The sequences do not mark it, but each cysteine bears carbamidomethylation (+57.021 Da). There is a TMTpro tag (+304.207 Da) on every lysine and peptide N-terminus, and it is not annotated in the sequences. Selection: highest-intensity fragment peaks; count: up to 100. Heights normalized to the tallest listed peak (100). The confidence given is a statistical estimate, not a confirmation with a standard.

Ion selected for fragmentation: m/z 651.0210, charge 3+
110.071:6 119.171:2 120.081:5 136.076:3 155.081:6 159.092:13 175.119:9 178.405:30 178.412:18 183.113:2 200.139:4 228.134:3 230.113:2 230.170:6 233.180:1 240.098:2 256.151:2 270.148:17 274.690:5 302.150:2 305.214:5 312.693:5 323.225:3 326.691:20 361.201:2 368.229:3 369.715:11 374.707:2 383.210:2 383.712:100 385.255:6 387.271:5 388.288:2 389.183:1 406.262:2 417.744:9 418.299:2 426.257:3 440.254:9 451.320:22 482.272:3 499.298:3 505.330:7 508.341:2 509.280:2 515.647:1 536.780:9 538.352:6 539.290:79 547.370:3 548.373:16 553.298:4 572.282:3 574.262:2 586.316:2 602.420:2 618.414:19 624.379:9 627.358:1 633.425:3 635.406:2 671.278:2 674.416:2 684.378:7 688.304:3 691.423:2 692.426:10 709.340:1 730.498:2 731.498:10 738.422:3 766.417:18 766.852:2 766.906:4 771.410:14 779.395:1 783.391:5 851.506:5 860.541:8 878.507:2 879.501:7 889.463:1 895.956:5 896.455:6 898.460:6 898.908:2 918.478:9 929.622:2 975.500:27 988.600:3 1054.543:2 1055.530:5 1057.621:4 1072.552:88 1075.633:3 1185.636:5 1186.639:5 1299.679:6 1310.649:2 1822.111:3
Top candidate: D[Dehydrated]HINLPGFSGQNPLR (prob. 90%)
PTMs: dehydration on D1 | Molecular formula: C81[13C]7H136N24[15N]2O24 | Monoisotopic mass: 1950.0396 Da | Precursor error: +0.8 ppm | Share of listed intensity explained: 62% | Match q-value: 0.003 | Protein: Purine nucleoside phosphorylase (PNP, P00491)
Identified fragments:
mz,ion
110.071,immonium H
120.081,immonium F
155.081,internal PG
175.119,y1+
200.139,internal IN-CO
228.134,internal IN
270.148,b2++
302.150,internal PGF
305.214,intact tag
326.691,b3++
368.229,y3-NH3+
374.707,b4-H2O++
383.712,b4++
385.255,y3+
389.183,internal PGFS
440.254,b5++
482.272,y4-NH3+
499.298,y4+
536.780,y10++
539.290,b2+
574.262,internal PGFSGQ
624.379,a3+
627.358,y5+
684.378,y6+
738.422,a4+
766.417,b4+
766.906,y14-NH3++
771.410,y7+
851.506,a5+
879.501,b5+
918.478,y8+
975.500,y9+
1054.543,y10-H2O+
1055.530,y10-NH3+
1072.552,y10+
1185.636,y11+
1186.639,y11+ M+1
1299.679,y12+

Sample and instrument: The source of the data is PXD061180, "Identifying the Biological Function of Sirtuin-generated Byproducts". Derived from Homo sapiens. Conditions of this sample: strain: HCT116; material: cell lysate; extract: soluble fraction after 48-58 °C heat gradient; multiplexed treatments: water control, O-acetyl-ADP-ribose, ADP-ribose, nicotinamide, NAD, AMP (1 mM each). The proteins underwent trypsin digestion. Instrument: Orbitrap Fusion Lumos (fragmentation by HCD).